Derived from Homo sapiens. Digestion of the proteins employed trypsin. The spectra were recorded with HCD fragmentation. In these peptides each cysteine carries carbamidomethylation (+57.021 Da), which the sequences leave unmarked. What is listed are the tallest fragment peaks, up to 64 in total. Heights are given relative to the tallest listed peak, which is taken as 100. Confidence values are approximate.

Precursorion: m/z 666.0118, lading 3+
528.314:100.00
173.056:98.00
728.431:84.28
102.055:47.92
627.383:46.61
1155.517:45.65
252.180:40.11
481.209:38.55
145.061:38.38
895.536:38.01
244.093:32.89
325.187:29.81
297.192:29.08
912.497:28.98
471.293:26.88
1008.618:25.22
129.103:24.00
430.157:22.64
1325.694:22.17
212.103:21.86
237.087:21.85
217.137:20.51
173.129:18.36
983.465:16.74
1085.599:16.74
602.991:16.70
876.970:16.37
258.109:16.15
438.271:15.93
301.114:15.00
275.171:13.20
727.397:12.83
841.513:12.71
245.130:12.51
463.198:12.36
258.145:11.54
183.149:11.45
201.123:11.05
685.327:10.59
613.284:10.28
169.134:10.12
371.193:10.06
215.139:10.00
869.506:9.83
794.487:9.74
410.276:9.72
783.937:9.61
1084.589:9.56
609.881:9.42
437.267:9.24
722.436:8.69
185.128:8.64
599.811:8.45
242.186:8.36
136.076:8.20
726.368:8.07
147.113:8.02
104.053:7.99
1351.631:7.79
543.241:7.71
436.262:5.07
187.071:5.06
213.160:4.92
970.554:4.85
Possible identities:
1. (carb)-EAGELKPEEEITVGPVQK (near certain, 99%)
Matched intensity: 64%
Bonds covered: 14 of 17
Protein: Coatomer subunit beta (COPB1, P53618)
Taxon: Homo sapiens
Residues whose order the peaks leave open: P7-E9, P15-V16
Fragment assignments:
528.314:100.00 = y5
173.056:98.00 = b1
728.431:84.28 = y7
102.055:47.92 = immonium E
627.383:46.61 = y6
1155.517:45.65 = b10
252.180:40.11 = ?
481.209:38.55 = ?
145.061:38.38 = a1
895.536:38.01 = ?
244.093:32.89 = b2
325.187:29.81 = int(PVQ)
297.192:29.08 = ?
912.497:28.98 = y17++
471.293:26.88 = y4
1008.618:25.22 = ?
129.103:24.00 = y1-H2O
430.157:22.64 = b4
1325.694:22.17 = y12
212.103:21.86 = ?
237.087:21.85 = ?
217.137:20.51 = ?
173.129:18.36 = int(TV-CO)
983.465:16.74 = ?
1085.599:16.74 = ?
602.991:16.70 = ?
876.970:16.37 = y16++
258.109:16.15 = int(AGE)
438.271:15.93 = ?
301.114:15.00 = b3
275.171:13.20 = y2
727.397:12.83 = y13++
841.513:12.71 = y8
245.130:12.51 = ?
463.198:12.36 = ?
258.145:11.54 = y2-NH3
183.149:11.45 = ?
201.123:11.05 = int(TV)
685.327:10.59 = b12++
613.284:10.28 = ?
169.134:10.12 = ?
371.193:10.06 = int(AGEL)
215.139:10.00 = int(IT)
869.506:9.83 = ?
794.487:9.74 = ?
410.276:9.72 = ?
783.937:9.61 = y14++
1084.589:9.56 = ?
609.881:9.42 = ?
437.267:9.24 = ?
722.436:8.69 = ?
185.128:8.64 = ?
599.811:8.45 = ?
242.186:8.36 = int(LK)
136.076:8.20 = ?
726.368:8.07 = ?
147.113:8.02 = y1
104.053:7.99 = ?
1351.631:7.79 = b12-H2O
543.241:7.71 = b5
436.262:5.07 = ?
187.071:5.06 = int(GE)
213.160:4.92 = ?
970.554:4.85 = y9